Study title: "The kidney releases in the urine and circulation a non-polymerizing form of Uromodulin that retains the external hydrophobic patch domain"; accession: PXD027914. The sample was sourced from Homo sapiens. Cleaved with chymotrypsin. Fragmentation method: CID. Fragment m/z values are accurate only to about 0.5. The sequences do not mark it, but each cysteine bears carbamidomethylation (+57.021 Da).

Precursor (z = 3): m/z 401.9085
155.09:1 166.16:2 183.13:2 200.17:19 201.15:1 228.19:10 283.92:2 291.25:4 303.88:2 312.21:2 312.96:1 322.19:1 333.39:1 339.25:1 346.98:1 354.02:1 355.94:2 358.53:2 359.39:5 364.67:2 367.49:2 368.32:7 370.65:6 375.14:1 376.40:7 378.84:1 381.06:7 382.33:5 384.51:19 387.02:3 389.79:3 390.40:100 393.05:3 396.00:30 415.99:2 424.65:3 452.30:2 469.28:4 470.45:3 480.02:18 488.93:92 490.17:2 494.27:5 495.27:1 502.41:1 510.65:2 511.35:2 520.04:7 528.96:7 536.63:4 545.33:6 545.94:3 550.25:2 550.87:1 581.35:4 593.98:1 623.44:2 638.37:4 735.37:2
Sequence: NIKLPGSSKIF (99%)
Modified residues: none | Theoretical neutral mass: 1202.7023 Da | Precursor mass error: +1.1 ppm | Source protein: Fibrinogen alpha chain (FGA, P02671) | Species: Homo sapiens | Observed mass: 1202.704 Da | Order not shown by the fragments: K3-L4, S8-I10
Ion assignments: 166.16 (y1+) | 494.27 (y4+) | 581.35 (y5+) | 291.25 (y5++) | 638.37 (y6+) | 368.32 (y7++) | 488.93 (y9++) | 545.33 (y10++) | 228.19 (b2+) | 469.28 (b4+) | 355.94 (b7++) | 520.04 (b10++) | 480.02 (y9-H2O++) | 452.30 (b4-NH3+) | 390.40 (b8-H2O++) | 200.17 (a2+) | 396.00 (precursor-H2O+++) | 495.27 (y4+ isotope)